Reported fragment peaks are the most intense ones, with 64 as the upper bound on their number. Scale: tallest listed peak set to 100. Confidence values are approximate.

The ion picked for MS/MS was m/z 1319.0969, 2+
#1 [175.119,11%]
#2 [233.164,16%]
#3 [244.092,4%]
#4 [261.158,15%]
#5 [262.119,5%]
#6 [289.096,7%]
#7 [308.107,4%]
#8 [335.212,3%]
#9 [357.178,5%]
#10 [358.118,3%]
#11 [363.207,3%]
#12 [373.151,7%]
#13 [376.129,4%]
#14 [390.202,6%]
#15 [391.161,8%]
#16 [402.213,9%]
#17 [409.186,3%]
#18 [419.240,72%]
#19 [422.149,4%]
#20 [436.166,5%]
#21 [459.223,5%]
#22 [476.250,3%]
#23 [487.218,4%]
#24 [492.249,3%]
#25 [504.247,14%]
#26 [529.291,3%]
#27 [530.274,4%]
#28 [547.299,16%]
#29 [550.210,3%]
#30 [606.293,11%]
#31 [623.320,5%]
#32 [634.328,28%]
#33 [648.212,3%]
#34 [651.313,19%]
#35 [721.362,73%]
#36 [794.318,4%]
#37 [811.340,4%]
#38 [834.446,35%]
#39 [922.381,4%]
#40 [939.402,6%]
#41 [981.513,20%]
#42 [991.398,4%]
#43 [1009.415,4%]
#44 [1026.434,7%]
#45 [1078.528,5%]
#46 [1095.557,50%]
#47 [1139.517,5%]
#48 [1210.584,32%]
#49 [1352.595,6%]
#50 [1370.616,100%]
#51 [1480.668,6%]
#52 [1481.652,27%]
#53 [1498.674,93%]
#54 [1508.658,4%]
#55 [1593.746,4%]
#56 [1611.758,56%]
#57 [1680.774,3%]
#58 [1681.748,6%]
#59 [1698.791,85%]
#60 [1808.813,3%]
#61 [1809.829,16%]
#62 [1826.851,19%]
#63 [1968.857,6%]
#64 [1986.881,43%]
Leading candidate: FLENFC[Carbamidomethyl]QSLQC[Carbamidomethyl]DNFLSSQPFR (prob. 99%)
PTMs: carbamidomethylation on C6 and carbamidomethylation on C11
Formula: C116H169N31O36S2
Intensity explained: 96%
Cleavages seen: 18 of 20
Species: Mus musculus
Observed mass: 2636.179 Da
Stretches of unproven order: F1-L2, P19-F20
Fragment annotation:
m/z 175.119: y1
m/z 419.240: y3
m/z 547.299: y4
m/z 634.328: y5
m/z 721.362: y6
m/z 834.446: y7
m/z 981.513: y8
m/z 1095.557: y9
m/z 1210.584: y10
m/z 1370.616: y11
m/z 1498.674: y12
m/z 1611.758: y13
m/z 1698.791: y14
m/z 1826.851: y15
m/z 1986.881: y16
m/z 261.158: b2
m/z 390.202: b3
m/z 504.247: b4
m/z 651.313: b5
m/z 811.340: b6
m/z 939.402: b7
m/z 1026.434: b8
m/z 1139.517: b9
m/z 402.213: y3-NH3
m/z 529.291: y4-H2O
m/z 530.274: y4-NH3
m/z 1078.528: y9-NH3
m/z 1352.595: y11-H2O
m/z 1480.668: y12-H2O
m/z 1481.652: y12-NH3
m/z 1593.746: y13-H2O
m/z 1680.774: y14-H2O
m/z 1681.748: y14-NH3
m/z 1809.829: y15-NH3
m/z 1968.857: y16-H2O
m/z 487.218: b4-NH3
m/z 794.318: b6-NH3
m/z 922.381: b7-NH3
m/z 1009.415: b8-NH3
m/z 233.164: a2
m/z 476.250: a4
m/z 623.320: a5
m/z 244.092: internal EN
m/z 262.119: internal NF
m/z 289.096: internal C[Carbamidomethyl]Q
m/z 308.107: internal FC[Carbamidomethyl]
m/z 357.178: internal LEN
m/z 358.118: internal C[Carbamidomethyl]QS-H2O
m/z 373.151: internal ENF-H2O
m/z 376.129: internal C[Carbamidomethyl]QS
m/z 391.161: internal ENF
m/z 422.149: internal NFC[Carbamidomethyl]
m/z 436.166: internal FC[Carbamidomethyl]Q
m/z 550.210: internal NFC[Carbamidomethyl]Q

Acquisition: The sample under study is from Mus musculus. Mouse spermatogonial stem cells were differentiated in vitro for 48 h by co-culture with testicular somatic cells, and lysates were used for pull-down with biotinylated histone H3 peptides. Unmodified H3, H3K9me2 and H3S10ph peptide baits (three replicates each) were compared to identify modification-specific binding proteins. Conditions of this sample: strain: EGFP-SSC cell line; material: spermatogonial stem cell lysate; time: 48 h differentiation co-culture; extract: biotin-streptavidin peptide pull-down, on-bead digest. enzyme=trypsin. Instrument = Orbitrap Fusion Lumos. Fragment m/z values are singly charged equivalents where a charge could be assigned, and as recorded otherwise.